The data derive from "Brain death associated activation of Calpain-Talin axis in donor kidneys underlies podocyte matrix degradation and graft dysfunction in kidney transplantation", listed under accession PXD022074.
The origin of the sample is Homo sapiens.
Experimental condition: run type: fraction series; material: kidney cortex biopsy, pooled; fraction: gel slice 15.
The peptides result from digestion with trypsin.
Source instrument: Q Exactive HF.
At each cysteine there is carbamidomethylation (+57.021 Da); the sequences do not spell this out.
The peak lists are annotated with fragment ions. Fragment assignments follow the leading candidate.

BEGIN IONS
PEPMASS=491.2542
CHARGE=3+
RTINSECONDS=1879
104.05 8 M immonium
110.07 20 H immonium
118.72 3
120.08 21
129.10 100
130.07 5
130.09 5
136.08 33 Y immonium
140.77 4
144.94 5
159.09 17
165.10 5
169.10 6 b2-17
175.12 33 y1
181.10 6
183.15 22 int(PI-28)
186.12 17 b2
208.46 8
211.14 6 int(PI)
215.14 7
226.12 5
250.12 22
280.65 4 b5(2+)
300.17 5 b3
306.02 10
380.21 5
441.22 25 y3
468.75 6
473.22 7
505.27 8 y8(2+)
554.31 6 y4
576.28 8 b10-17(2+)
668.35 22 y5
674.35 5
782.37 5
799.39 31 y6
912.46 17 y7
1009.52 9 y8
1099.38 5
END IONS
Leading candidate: GKNYPIMNLHER
Est. probability: 99%
Molecular formula: C64H102N20O18S
Matched intensity: 52%
Backbone bonds with an ion: 9 of 11
Protein: Ethanolamine-phosphate cytidylyltransferase (PCYT2, Q99447)
Residues: 260-271
Taxon: Homo sapiens
Residues whose order the peaks leave open: G1-K2, H10-E11